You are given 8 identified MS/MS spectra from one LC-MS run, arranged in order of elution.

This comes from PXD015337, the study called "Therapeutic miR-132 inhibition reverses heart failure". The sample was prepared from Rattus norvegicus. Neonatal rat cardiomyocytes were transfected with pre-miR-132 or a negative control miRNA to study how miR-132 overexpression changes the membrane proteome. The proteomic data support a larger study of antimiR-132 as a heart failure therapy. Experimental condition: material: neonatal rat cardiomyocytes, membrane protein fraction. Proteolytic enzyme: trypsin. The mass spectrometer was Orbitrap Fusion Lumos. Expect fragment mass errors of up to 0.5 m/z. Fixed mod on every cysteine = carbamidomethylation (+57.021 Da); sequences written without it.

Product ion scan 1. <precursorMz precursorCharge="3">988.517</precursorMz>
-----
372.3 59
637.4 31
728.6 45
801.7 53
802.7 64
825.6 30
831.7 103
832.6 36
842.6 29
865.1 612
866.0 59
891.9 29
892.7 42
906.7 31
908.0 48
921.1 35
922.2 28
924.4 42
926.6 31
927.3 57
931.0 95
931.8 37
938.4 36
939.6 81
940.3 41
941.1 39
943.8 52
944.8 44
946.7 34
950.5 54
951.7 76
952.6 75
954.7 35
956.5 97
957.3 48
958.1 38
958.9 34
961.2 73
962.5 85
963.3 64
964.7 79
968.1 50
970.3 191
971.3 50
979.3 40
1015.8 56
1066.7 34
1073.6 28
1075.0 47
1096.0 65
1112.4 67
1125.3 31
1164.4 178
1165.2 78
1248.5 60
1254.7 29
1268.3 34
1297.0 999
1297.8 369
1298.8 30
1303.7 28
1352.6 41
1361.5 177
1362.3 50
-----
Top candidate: NQEPPAPAQQLQPQPAAVQGLEPARAEK
Estimated probability: 90%
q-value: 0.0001
Identified fragments:
-----
372.3 59 b3
637.4 31 b6
728.6 45 n/a
801.7 53 n/a
802.7 64 n/a
825.6 30 n/a
831.7 103 y16 2+
832.6 36 n/a
842.6 29 n/a
865.1 612 y25 3+
866.0 59 n/a
891.9 29 n/a
892.7 42 n/a
906.7 31 n/a
908.0 48 n/a
921.1 35 n/a
922.2 28 n/a
924.4 42 n/a
926.6 31 n/a
927.3 57 n/a
931.0 95 n/a
931.8 37 n/a
938.4 36 n/a
939.6 81 n/a
940.3 41 n/a
941.1 39 n/a
943.8 52 n/a
944.8 44 n/a
946.7 34 n/a
950.5 54 n/a
951.7 76 n/a
952.6 75 n/a
954.7 35 n/a
956.5 97 n/a
957.3 48 n/a
958.1 38 n/a
958.9 34 n/a
961.2 73 n/a
962.5 85 n/a
963.3 64 n/a
964.7 79 n/a
968.1 50 n/a
970.3 191 y9
971.3 50 y9 isotope
979.3 40 n/a
1015.8 56 n/a
1066.7 34 n/a
1073.6 28 n/a
1075.0 47 n/a
1096.0 65 n/a
1112.4 67 n/a
1125.3 31 n/a
1164.4 178 y22 2+
1165.2 78 n/a
1248.5 60 n/a
1254.7 29 n/a
1268.3 34 n/a
1297.0 999 y25 2+
1297.8 369 n/a
1298.8 30 n/a
1303.7 28 n/a
1352.6 41 n/a
1361.5 177 y26 2+
1362.3 50 n/a
-----

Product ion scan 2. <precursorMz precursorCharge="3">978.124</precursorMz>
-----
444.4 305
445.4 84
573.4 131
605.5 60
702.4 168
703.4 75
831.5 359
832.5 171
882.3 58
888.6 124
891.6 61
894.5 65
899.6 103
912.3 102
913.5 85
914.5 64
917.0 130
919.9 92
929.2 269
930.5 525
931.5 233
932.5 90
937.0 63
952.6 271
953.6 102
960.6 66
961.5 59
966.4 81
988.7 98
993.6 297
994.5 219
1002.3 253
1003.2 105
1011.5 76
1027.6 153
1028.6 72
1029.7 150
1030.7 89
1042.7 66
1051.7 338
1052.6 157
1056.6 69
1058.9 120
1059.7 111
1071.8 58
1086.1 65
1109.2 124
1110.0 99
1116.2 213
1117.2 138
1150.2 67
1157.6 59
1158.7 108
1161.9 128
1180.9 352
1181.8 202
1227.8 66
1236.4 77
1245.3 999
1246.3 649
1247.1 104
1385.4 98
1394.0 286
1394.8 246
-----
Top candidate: IKAEVEEEMEEAEEEQVVEEEPTVK
Estimated probability: 90%
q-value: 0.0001
Identified fragments:
-----
444.4 305 y4
445.4 84 y4 isotope
573.4 131 y5
605.5 60 n/a
702.4 168 y6
703.4 75 y6 isotope
831.5 359 y7
832.5 171 y7 isotope
882.3 58 n/a
888.6 124 b15 2+
891.6 61 n/a
894.5 65 n/a
899.6 103 n/a
912.3 102 n/a
913.5 85 n/a
914.5 64 n/a
917.0 130 n/a
919.9 92 n/a
929.2 269 n/a
930.5 525 y8
931.5 233 y8 isotope
932.5 90 n/a
937.0 63 n/a
952.6 271 b16 2+
953.6 102 n/a
960.6 66 n/a
961.5 59 n/a
966.4 81 n/a
988.7 98 n/a
993.6 297 n/a
994.5 219 n/a
1002.3 253 b17 2+
1003.2 105 n/a
1011.5 76 y9-H2O
1027.6 153 n/a
1028.6 72 n/a
1029.7 150 y9
1030.7 89 y9 isotope
1042.7 66 n/a
1051.7 338 b18 2+
1052.6 157 n/a
1056.6 69 n/a
1058.9 120 n/a
1059.7 111 n/a
1071.8 58 n/a
1086.1 65 n/a
1109.2 124 n/a
1110.0 99 n/a
1116.2 213 b19 2+
1117.2 138 n/a
1150.2 67 n/a
1157.6 59 y10
1158.7 108 n/a
1161.9 128 n/a
1180.9 352 b20 2+
1181.8 202 n/a
1227.8 66 n/a
1236.4 77 n/a
1245.3 999 b21 2+
1246.3 649 n/a
1247.1 104 n/a
1385.4 98 n/a
1394.0 286 b24 2+
1394.8 246 n/a
-----

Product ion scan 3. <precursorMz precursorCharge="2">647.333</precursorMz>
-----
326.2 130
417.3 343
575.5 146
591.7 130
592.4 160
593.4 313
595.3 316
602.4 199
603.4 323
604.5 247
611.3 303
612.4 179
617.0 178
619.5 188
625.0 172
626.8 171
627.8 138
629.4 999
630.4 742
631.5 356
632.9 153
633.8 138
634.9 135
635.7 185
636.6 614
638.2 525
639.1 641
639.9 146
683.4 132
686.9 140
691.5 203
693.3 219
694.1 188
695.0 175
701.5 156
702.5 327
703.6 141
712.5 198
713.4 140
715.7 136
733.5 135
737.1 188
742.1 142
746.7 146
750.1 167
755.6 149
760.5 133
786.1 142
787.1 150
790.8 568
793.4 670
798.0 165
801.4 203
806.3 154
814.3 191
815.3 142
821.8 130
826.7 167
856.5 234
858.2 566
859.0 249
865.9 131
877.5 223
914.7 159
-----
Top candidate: DTLYVVWGQGR
Estimated probability: 90%
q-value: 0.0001
Identified fragments:
-----
326.2 130 n/a
417.3 343 y4
575.5 146 n/a
591.7 130 n/a
592.4 160 b5
593.4 313 n/a
595.3 316 n/a
602.4 199 n/a
603.4 323 y5
604.5 247 n/a
611.3 303 n/a
612.4 179 n/a
617.0 178 n/a
619.5 188 n/a
625.0 172 n/a
626.8 171 n/a
627.8 138 n/a
629.4 999 n/a
630.4 742 n/a
631.5 356 n/a
632.9 153 n/a
633.8 138 n/a
634.9 135 n/a
635.7 185 n/a
636.6 614 n/a
638.2 525 precursor-H2O 2+
639.1 641 n/a
639.9 146 n/a
683.4 132 n/a
686.9 140 n/a
691.5 203 b6
693.3 219 n/a
694.1 188 n/a
695.0 175 n/a
701.5 156 n/a
702.5 327 y6
703.6 141 y6 isotope
712.5 198 n/a
713.4 140 n/a
715.7 136 n/a
733.5 135 n/a
737.1 188 n/a
742.1 142 n/a
746.7 146 n/a
750.1 167 n/a
755.6 149 n/a
760.5 133 n/a
786.1 142 n/a
787.1 150 n/a
790.8 568 n/a
793.4 670 n/a
798.0 165 n/a
801.4 203 y7
806.3 154 n/a
814.3 191 n/a
815.3 142 n/a
821.8 130 n/a
826.7 167 n/a
856.5 234 n/a
858.2 566 n/a
859.0 249 n/a
865.9 131 n/a
877.5 223 b7
914.7 159 n/a
-----

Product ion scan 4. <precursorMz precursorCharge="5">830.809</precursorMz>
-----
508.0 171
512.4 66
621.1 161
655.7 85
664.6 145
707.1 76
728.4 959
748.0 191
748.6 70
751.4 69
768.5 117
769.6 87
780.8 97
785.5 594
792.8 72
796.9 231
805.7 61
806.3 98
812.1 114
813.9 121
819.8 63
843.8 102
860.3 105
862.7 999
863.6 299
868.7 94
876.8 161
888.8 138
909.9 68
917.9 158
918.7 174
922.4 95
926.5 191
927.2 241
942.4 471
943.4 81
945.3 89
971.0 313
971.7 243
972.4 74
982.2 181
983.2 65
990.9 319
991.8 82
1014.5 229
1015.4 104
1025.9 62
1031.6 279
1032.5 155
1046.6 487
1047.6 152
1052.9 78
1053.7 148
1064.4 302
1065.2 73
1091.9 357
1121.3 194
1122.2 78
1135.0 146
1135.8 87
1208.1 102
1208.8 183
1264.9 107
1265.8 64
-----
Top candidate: GDHRYPSSNPESPVVIFYSEIGHEEFSNIHHQLISK
Estimated probability: 90%
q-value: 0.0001
Identified fragments:
-----
508.0 171 b9 2+
512.4 66 n/a
621.1 161 n/a
655.7 85 n/a
664.6 145 b12 2+
707.1 76 n/a
728.4 959 n/a
748.0 191 n/a
748.6 70 n/a
751.4 69 n/a
768.5 117 n/a
769.6 87 n/a
780.8 97 n/a
785.5 594 n/a
792.8 72 n/a
796.9 231 n/a
805.7 61 n/a
806.3 98 n/a
812.1 114 b15 2+
813.9 121 n/a
819.8 63 n/a
843.8 102 y21 3+
860.3 105 n/a
862.7 999 y7
863.6 299 y7 isotope
868.7 94 b16 2+
876.8 161 n/a
888.8 138 n/a
909.9 68 n/a
917.9 158 n/a
918.7 174 n/a
922.4 95 n/a
926.5 191 n/a
927.2 241 n/a
942.4 471 n/a
943.4 81 n/a
945.3 89 n/a
971.0 313 y25 3+
971.7 243 n/a
972.4 74 n/a
982.2 181 n/a
983.2 65 n/a
990.9 319 n/a
991.8 82 n/a
1014.5 229 n/a
1015.4 104 n/a
1025.9 62 n/a
1031.6 279 n/a
1032.5 155 n/a
1046.6 487 y27 3+
1047.6 152 n/a
1052.9 78 y18 2+
1053.7 148 n/a
1064.4 302 n/a
1065.2 73 n/a
1091.9 357 n/a
1121.3 194 n/a
1122.2 78 n/a
1135.0 146 y19 2+
1135.8 87 n/a
1208.1 102 n/a
1208.8 183 n/a
1264.9 107 y21 2+
1265.8 64 n/a
-----

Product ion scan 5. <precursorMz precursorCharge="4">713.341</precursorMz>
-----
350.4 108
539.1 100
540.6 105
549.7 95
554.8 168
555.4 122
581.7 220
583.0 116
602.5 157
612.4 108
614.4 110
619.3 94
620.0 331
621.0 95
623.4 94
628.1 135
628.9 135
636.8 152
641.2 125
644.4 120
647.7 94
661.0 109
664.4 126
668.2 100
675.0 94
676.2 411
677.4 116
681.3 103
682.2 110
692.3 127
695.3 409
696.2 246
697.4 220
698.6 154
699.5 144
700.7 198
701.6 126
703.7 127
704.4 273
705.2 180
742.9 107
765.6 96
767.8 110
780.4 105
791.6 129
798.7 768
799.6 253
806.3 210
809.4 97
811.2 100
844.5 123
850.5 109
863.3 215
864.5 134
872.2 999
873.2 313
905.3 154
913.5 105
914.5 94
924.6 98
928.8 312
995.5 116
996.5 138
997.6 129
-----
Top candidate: YKDDDDDQLFYTQLYLDPGLREK
Estimated probability: 90%
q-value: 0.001
Identified fragments:
-----
350.4 108 n/a
539.1 100 n/a
540.6 105 n/a
549.7 95 n/a
554.8 168 n/a
555.4 122 n/a
581.7 220 n/a
583.0 116 n/a
602.5 157 y5
612.4 108 n/a
614.4 110 n/a
619.3 94 n/a
620.0 331 n/a
621.0 95 n/a
623.4 94 n/a
628.1 135 n/a
628.9 135 n/a
636.8 152 n/a
641.2 125 n/a
644.4 120 n/a
647.7 94 n/a
661.0 109 n/a
664.4 126 n/a
668.2 100 n/a
675.0 94 n/a
676.2 411 n/a
677.4 116 n/a
681.3 103 n/a
682.2 110 n/a
692.3 127 n/a
695.3 409 n/a
696.2 246 n/a
697.4 220 n/a
698.6 154 n/a
699.5 144 n/a
700.7 198 n/a
701.6 126 n/a
703.7 127 n/a
704.4 273 n/a
705.2 180 n/a
742.9 107 n/a
765.6 96 n/a
767.8 110 n/a
780.4 105 n/a
791.6 129 n/a
798.7 768 y13 2+
799.6 253 n/a
806.3 210 n/a
809.4 97 n/a
811.2 100 n/a
844.5 123 n/a
850.5 109 n/a
863.3 215 n/a
864.5 134 n/a
872.2 999 y14 2+
873.2 313 n/a
905.3 154 n/a
913.5 105 n/a
914.5 94 n/a
924.6 98 n/a
928.8 312 y15 2+
995.5 116 b8
996.5 138 n/a
997.6 129 n/a
-----

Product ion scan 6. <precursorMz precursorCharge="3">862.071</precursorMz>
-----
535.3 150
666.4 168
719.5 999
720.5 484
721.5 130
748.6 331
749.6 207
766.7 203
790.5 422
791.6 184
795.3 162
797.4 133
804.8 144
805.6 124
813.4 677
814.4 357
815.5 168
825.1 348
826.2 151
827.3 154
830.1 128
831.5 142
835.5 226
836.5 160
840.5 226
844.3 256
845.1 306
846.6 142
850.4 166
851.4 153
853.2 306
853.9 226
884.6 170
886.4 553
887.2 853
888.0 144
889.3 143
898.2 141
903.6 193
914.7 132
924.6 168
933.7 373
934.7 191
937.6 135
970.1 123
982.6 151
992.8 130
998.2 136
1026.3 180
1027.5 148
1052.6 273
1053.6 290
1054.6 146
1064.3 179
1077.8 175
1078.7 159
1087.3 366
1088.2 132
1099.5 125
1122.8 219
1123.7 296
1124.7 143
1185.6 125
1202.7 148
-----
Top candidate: FMKENYPPGFSYADFAPQFTAR
Estimated probability: 90%
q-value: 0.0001
Identified fragments:
-----
535.3 150 n/a
666.4 168 n/a
719.5 999 y6
720.5 484 y6 isotope
721.5 130 n/a
748.6 331 n/a
749.6 207 n/a
766.7 203 n/a
790.5 422 y7
791.6 184 y7 isotope
795.3 162 n/a
797.4 133 n/a
804.8 144 n/a
805.6 124 n/a
813.4 677 b6
814.4 357 b6 isotope
815.5 168 n/a
825.1 348 n/a
826.2 151 n/a
827.3 154 n/a
830.1 128 n/a
831.5 142 n/a
835.5 226 n/a
836.5 160 n/a
840.5 226 n/a
844.3 256 n/a
845.1 306 n/a
846.6 142 n/a
850.4 166 n/a
851.4 153 n/a
853.2 306 n/a
853.9 226 n/a
884.6 170 n/a
886.4 553 y16 2+
887.2 853 n/a
888.0 144 n/a
889.3 143 n/a
898.2 141 b15 2+
903.6 193 n/a
914.7 132 n/a
924.6 168 n/a
933.7 373 b16 2+
934.7 191 n/a
937.6 135 y8
970.1 123 n/a
982.6 151 n/a
992.8 130 n/a
998.2 136 n/a
1026.3 180 n/a
1027.5 148 n/a
1052.6 273 y9
1053.6 290 n/a
1054.6 146 n/a
1064.3 179 n/a
1077.8 175 n/a
1078.7 159 n/a
1087.3 366 n/a
1088.2 132 n/a
1099.5 125 n/a
1122.8 219 n/a
1123.7 296 y10
1124.7 143 y10 isotope
1185.6 125 n/a
1202.7 148 n/a
-----

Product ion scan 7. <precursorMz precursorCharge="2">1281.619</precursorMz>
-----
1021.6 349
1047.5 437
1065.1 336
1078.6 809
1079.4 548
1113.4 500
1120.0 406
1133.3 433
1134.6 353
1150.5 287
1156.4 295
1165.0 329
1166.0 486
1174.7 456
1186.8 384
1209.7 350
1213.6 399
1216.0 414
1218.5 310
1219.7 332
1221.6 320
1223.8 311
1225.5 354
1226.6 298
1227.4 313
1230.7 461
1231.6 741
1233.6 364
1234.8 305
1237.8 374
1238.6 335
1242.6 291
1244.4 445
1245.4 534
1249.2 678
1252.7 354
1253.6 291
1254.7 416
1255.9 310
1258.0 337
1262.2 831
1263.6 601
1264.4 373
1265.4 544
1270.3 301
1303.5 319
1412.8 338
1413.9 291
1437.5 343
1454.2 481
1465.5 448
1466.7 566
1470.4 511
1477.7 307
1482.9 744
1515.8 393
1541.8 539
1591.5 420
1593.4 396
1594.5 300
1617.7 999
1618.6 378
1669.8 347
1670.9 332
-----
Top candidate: RLEGGSSNVFSMFEQTQIQEFK
Estimated probability: 90%
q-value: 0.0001
Identified fragments:
-----
1021.6 349 y8
1047.5 437 b10
1065.1 336 n/a
1078.6 809 n/a
1079.4 548 n/a
1113.4 500 n/a
1120.0 406 n/a
1133.3 433 n/a
1134.6 353 b11
1150.5 287 y9
1156.4 295 n/a
1165.0 329 n/a
1166.0 486 n/a
1174.7 456 n/a
1186.8 384 n/a
1209.7 350 n/a
1213.6 399 n/a
1216.0 414 n/a
1218.5 310 n/a
1219.7 332 n/a
1221.6 320 n/a
1223.8 311 n/a
1225.5 354 n/a
1226.6 298 n/a
1227.4 313 n/a
1230.7 461 n/a
1231.6 741 n/a
1233.6 364 n/a
1234.8 305 n/a
1237.8 374 n/a
1238.6 335 n/a
1242.6 291 n/a
1244.4 445 n/a
1245.4 534 n/a
1249.2 678 n/a
1252.7 354 n/a
1253.6 291 n/a
1254.7 416 n/a
1255.9 310 n/a
1258.0 337 n/a
1262.2 831 n/a
1263.6 601 n/a
1264.4 373 n/a
1265.4 544 n/a
1270.3 301 n/a
1303.5 319 n/a
1412.8 338 b13
1413.9 291 b13 isotope
1437.5 343 n/a
1454.2 481 n/a
1465.5 448 n/a
1466.7 566 n/a
1470.4 511 n/a
1477.7 307 n/a
1482.9 744 n/a
1515.8 393 y12
1541.8 539 b14
1591.5 420 n/a
1593.4 396 n/a
1594.5 300 n/a
1617.7 999 n/a
1618.6 378 n/a
1669.8 347 b15
1670.9 332 b15 isotope
-----

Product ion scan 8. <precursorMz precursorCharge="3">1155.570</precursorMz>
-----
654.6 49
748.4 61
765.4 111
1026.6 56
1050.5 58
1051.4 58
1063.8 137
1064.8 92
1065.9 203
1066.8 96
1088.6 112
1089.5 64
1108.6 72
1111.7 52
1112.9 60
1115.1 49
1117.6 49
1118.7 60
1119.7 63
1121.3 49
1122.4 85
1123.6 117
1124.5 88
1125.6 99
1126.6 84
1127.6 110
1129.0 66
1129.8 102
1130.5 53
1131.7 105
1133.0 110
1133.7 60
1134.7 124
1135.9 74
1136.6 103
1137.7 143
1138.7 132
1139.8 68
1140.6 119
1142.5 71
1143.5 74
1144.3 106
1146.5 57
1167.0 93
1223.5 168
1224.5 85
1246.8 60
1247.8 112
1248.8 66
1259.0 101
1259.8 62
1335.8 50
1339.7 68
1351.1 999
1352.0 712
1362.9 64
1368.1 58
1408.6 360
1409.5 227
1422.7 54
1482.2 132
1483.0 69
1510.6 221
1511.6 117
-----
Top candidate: MANEGFDPSALSDPLYVLDQDKGAYLPLTPAR
Estimated probability: 90%
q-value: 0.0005
Identified fragments:
-----
654.6 49 y6
748.4 61 n/a
765.4 111 b7
1026.6 56 n/a
1050.5 58 n/a
1051.4 58 n/a
1063.8 137 n/a
1064.8 92 n/a
1065.9 203 y19 2+
1066.8 96 n/a
1088.6 112 y30 3+
1089.5 64 n/a
1108.6 72 n/a
1111.7 52 n/a
1112.9 60 n/a
1115.1 49 n/a
1117.6 49 n/a
1118.7 60 n/a
1119.7 63 n/a
1121.3 49 n/a
1122.4 85 n/a
1123.6 117 n/a
1124.5 88 n/a
1125.6 99 n/a
1126.6 84 n/a
1127.6 110 n/a
1129.0 66 n/a
1129.8 102 n/a
1130.5 53 n/a
1131.7 105 n/a
1133.0 110 n/a
1133.7 60 n/a
1134.7 124 n/a
1135.9 74 n/a
1136.6 103 n/a
1137.7 143 n/a
1138.7 132 n/a
1139.8 68 n/a
1140.6 119 n/a
1142.5 71 n/a
1143.5 74 n/a
1144.3 106 n/a
1146.5 57 n/a
1167.0 93 y21 2+
1223.5 168 y22 2+ or b23-H2O 2+
1224.5 85 n/a
1246.8 60 n/a
1247.8 112 n/a
1248.8 66 n/a
1259.0 101 y23 2+ or b24-H2O 2+
1259.8 62 n/a
1335.8 50 n/a
1339.7 68 n/a
1351.1 999 y25 2+
1352.0 712 n/a
1362.9 64 n/a
1368.1 58 n/a
1408.6 360 y26 2+
1409.5 227 n/a
1422.7 54 n/a
1482.2 132 y27 2+
1483.0 69 n/a
1510.6 221 y28 2+
1511.6 117 n/a
-----